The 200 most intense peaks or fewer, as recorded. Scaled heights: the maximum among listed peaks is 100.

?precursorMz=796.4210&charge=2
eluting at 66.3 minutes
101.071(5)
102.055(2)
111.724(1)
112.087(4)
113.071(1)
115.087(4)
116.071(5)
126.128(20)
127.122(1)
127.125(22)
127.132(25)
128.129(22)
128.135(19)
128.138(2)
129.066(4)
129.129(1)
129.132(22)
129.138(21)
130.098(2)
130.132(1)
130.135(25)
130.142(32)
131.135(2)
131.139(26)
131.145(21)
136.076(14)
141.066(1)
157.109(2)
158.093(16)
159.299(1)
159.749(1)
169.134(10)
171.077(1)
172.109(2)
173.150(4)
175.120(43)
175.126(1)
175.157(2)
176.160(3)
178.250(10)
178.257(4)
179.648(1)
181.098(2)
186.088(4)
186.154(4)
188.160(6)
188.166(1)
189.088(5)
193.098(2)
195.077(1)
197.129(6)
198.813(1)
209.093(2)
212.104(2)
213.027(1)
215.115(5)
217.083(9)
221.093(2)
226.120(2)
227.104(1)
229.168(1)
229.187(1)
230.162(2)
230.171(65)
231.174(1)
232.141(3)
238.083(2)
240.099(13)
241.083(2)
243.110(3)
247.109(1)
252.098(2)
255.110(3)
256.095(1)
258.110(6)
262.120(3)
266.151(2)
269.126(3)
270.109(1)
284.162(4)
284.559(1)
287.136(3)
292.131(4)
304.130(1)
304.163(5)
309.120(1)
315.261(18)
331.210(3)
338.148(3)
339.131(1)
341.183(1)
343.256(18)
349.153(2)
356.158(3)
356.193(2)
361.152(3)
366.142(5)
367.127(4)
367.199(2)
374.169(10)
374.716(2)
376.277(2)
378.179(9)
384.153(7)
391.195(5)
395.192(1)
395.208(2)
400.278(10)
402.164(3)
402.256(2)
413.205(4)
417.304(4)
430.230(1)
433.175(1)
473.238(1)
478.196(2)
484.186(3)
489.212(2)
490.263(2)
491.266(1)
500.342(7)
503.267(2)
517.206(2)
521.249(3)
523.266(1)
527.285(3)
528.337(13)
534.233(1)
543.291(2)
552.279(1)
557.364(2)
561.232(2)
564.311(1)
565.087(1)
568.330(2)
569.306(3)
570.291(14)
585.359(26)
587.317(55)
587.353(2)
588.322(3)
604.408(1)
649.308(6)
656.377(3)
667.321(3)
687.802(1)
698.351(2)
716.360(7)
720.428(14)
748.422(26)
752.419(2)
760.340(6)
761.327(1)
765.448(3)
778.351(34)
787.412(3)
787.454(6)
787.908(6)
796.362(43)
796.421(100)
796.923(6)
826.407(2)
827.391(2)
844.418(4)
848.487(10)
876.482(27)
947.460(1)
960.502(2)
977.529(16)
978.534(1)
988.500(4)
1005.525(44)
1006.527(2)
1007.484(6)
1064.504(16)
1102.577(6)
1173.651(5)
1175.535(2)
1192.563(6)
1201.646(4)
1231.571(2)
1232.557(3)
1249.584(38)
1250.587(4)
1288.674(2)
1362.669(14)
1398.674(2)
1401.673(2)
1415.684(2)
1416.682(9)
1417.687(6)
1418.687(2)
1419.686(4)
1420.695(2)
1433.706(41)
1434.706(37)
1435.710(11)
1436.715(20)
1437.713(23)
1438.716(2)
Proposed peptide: (+229.16)-LGQGYQEPVSER
Reliability: 99%
Lower-ranked matches: none close
Mods: a TMT 6/10/11-plex tag on the N-terminus
Monoisotopic mass: 1590.8205 Da
Backbone bonds with an ion: 11 of 11
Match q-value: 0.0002
From protein: ABC transporter related (Dhaf_2848, B8FXF2)
Protein positions: 486-497
Protein's organism: Desulfitobacterium hafniense
Measured neutral mass: 1590.827 Da
Assignments: imm(Q) 101.071, imm(E) 102.055, imm(R-NH3) 112.087, reporter ion 126.128, reporter ion 127.122, reporter ion 127.125, reporter ion 127.132, reporter ion 128.129, reporter ion 128.135, reporter ion 128.138, reporter ion 129.129, reporter ion 129.132, reporter ion 129.138, reporter ion 130.132, reporter ion 130.135, reporter ion 130.142, reporter ion 131.135, reporter ion 131.139, reporter ion 131.145, imm(Y) 136.076, y1-H2O 157.109, y1-NH3 158.093, int PV-CO 169.134, y1 175.120, int GQ 186.088, int SE-CO 189.088, int GY-CO 193.098, int PV 197.129, int EP-H2O 209.093, int SE 217.083, int GY 221.093, int EP 227.104, cleaved tag 230.171, cleaved tag M+1 231.174, int QE-H2O 240.099, int GQG 243.110, int QE 258.110, int PVS-H2O 266.151, int PVS 284.162, y2-NH3 287.136, int YQ 292.131, y2 304.163, a1 315.261, b1 343.256, int QGY 349.153, y3-NH3 374.169, y3 391.195, b2 400.278, int EPVS 413.205, y4-NH3 473.238, int GYQE 478.196, y4 490.263, y4 M+1 491.266, a3 500.342, b3 528.337, a4 557.364, b4-NH3 568.330, y5-H2O 569.306, y5-NH3 570.291, b4 585.359, y5 587.317, y5 M+1 588.322, y6-H2O 698.351, y6 716.360, a5 720.428, b5 748.422, p-H2O²⁺ 787.412, p-NH3²⁺ 787.908, p²⁺ 796.421, p²⁺ M+1 796.923, y7-H2O 826.407, y7-NH3 827.391, y7 844.418, a6 848.487, b6 876.482, a7 977.529, a7 M+1 978.534, b7-NH3 988.500, b7 1005.525, b7 M+1 1006.527, y8 1007.484, y9 1064.504, b8 1102.577, a9 1173.651, y10-NH3 1175.535, y10 1192.563, b9 1201.646, y11-H2O 1231.571, y11-NH3 1232.557, y11 1249.584, y11 M+1 1250.587, b10 1288.674

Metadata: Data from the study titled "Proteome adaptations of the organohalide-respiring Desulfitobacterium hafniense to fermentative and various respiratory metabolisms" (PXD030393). The sample analysed here came from Desulfitobacterium hafniense DCB-2. Recorded for this sample: strain: DCB-2; material: cells; extract: OFF-Gel peptide fraction; fraction: 02. The digest was prepared with trypsin. Recorded with HCD fragmentation (instrument: Orbitrap Fusion Lumos).